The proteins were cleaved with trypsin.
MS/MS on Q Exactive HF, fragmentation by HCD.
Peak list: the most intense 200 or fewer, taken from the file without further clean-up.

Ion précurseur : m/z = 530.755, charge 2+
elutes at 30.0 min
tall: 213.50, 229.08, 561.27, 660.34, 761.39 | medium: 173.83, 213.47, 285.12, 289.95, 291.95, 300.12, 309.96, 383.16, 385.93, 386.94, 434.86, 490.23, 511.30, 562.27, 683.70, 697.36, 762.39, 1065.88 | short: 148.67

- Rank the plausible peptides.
  (+42.01)-GEATVANNSR
Probability: 0.99

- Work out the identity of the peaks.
  229.08 [b2], 300.12 [b3], 383.16 [b4-H2O], 490.23 [y4], 561.27 [y5], 562.27 [y5 M+1], 660.34 [y6], 761.39 [y7], 762.39 [y7 M+1]

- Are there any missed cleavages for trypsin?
  Zero missed sites.

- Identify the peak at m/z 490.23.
  The m/z 490.23 peak is y4, meaning the last 4 residues (NNSR), charge 1+.